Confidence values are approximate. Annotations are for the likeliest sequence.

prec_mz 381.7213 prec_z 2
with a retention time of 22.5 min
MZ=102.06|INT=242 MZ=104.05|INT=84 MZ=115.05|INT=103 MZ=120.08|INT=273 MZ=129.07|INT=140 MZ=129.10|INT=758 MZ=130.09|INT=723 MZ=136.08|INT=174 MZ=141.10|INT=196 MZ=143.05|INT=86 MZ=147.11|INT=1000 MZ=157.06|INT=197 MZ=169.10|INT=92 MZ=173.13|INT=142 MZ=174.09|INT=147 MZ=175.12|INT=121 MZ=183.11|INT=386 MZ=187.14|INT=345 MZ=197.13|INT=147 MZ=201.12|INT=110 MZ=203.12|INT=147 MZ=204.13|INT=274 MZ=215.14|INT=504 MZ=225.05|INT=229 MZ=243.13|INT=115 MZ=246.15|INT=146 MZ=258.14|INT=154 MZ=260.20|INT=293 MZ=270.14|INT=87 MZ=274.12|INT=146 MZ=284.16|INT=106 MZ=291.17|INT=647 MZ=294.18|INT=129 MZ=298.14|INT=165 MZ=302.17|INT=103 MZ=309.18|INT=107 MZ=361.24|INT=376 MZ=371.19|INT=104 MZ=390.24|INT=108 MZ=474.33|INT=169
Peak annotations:
y1-H2O: 129.10
y1-NH3: 130.09
y1: 147.11
a2: 174.09
y2: 260.20
int(SIT-H2O): 284.16
int(SIT): 302.17
y3: 361.24
y4: 474.33
Putative peptide: NSSITIK, probability 0.95
PTMs: none | Chemical formula: C32H59N9O12 | Calculated mass: 761.4283 Da | Precursor error: -0.4 ppm | Bond coverage: 4 of 6 | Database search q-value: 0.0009 | Order not fixed by the main ion series: N1-S3

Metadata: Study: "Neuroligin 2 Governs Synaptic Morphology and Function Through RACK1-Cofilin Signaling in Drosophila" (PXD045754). In terms of species, the sample is from Drosophila melanogaster. The study asks how Drosophila Neuroligin 2 (DNlg2) controls F-actin assembly at the neuromuscular junction. Mass spectrometry was used to find DNlg2-interacting proteins. One experiment used GFP-Trap pull-down of EGFP-tagged DNlg2 against a GFP-only control. The other used GST pull-downs of the extracellular and intracellular DNlg2 fragments incubated with adult fly head lysate. Conditions of this sample: extract: affinity pull-down. The proteins had been digested by trypsin. Instrument: Q Exactive, HCD.